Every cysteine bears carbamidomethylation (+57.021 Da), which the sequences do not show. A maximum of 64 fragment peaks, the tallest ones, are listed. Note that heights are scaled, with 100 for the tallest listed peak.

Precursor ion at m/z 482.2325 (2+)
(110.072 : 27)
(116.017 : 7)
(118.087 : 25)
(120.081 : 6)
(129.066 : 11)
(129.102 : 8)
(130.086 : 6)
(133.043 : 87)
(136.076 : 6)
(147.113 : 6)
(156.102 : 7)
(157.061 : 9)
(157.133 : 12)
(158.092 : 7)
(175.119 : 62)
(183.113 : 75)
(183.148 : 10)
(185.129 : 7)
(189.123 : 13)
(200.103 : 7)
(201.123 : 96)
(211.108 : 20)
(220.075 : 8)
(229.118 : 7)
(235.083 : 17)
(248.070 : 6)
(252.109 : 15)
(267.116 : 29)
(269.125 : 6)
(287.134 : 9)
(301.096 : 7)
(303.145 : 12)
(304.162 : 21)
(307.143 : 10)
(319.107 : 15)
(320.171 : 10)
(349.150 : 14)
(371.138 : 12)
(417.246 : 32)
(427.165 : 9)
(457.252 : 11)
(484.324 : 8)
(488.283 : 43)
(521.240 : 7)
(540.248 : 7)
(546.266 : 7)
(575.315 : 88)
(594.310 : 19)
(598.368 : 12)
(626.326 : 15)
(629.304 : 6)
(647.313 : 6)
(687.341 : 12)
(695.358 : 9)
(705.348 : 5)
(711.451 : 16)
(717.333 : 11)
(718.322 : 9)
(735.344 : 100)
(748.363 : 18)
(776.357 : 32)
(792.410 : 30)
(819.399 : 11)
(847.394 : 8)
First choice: EVCSALER
Reliability: 99%
Mods: only the fixed ones
Elemental formula: C38H66N12O15S
Monoisotopic mass: 962.4491 Da
Mass error: +1.4 ppm
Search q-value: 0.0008
Measured neutral mass: 962.450 Da
Order taken from the database: E1-V2
Fragment annotation: y1 = 175.12; y2 = 304.16; y3 = 417.25; y4 = 488.28; y5 = 575.32; y6 = 735.34; b2 = 229.12; y1-NH3 = 158.09; y2-NH3 = 287.13; y6-H2O = 717.33; y6-NH3 = 718.32; b2-H2O = 211.11; b3-H2O = 371.14; a2 = 201.12; int AL-CO = 157.13; int AL = 185.13; int CS-CO = 220.08; int CS = 248.07; int CSA-H2O = 301.10; int CSA = 319.11; Imm-C(cam) = 133.04

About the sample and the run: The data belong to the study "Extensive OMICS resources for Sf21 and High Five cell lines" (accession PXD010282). Species listed for the study: Spodoptera frugiperda and Trichoplusia ni. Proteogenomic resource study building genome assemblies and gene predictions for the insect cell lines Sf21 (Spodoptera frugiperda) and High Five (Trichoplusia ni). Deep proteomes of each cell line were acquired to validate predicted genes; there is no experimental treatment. Cell pellets lysed by sonication in RapiGest, reduced/alkylated, TCA precipitated, LysC/trypsin digested, HLB desalted, offline high-pH RP fractionation into 10 pooled fractions; nanoLC-MS/MS DDA HCD on Orbitrap Fusion Lumos. Conditions of this sample: strain: Sf21; material: cells; extract: tryptic peptides, high pH reversed-phase prefractionated; method: MaxQuant Andromeda peak list, HCD FTMS. Cleaved with trypsin. Multiply charged fragments may be listed at their singly charged m/z, since the data were charge-deconvoluted.